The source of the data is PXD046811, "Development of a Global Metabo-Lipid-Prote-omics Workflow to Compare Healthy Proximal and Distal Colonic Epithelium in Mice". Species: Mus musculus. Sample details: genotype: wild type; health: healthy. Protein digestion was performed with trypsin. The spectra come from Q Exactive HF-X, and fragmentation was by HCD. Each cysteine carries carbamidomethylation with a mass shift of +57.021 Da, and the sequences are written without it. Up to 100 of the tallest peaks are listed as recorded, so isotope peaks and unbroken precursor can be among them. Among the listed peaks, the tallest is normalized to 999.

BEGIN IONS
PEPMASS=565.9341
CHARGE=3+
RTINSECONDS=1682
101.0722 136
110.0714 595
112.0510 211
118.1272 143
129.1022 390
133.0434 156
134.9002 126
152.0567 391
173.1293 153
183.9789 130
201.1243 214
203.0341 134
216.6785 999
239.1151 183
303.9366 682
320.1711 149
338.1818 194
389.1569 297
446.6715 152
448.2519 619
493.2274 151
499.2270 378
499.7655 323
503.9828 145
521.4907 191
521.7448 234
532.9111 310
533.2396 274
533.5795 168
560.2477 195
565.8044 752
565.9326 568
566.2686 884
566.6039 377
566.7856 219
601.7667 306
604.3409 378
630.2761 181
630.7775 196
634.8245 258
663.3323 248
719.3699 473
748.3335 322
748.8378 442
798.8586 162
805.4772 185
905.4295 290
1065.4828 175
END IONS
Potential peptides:
  VTHVGHCGEDGVTATR - 99%
Modifications: only the fixed ones
Error: +0.6 ppm
Explained intensity: 50%
Protein: Zinc finger protein with KRAB and SCAN domains 3 (Zkscan3, Q91VW9)
Protein positions: 189-204
Measured neutral mass: 1694.780 Da
Interpreted peaks: 110.0714 (imm. H) | 133.0434 (imm. C(cam)) | 173.1293 (a(2)) | 201.1243 (b(2)) | 320.1711 (b(3)-H2O) | 338.1818 (b(3)) | 448.2519 (y(4)) | 499.2270 (y(14)^3+) | 532.9111 (y(15)^3+) | 565.9326 (precursor^3+) | 566.2686 (precursor^3+ iso1) | 566.6039 (precursor^3+ iso2) | 601.7667 (y(11)^2+) | 604.3409 (y(6)) | 630.2761 (y(12)^2+) | 630.7775 (y(12)^2+ iso1) | 719.3699 (y(7)) | 748.3335 (y(14)^2+) | 748.8378 (y(14)^2+ iso1) | 798.8586 (y(15)^2+) | 905.4295 (y(9))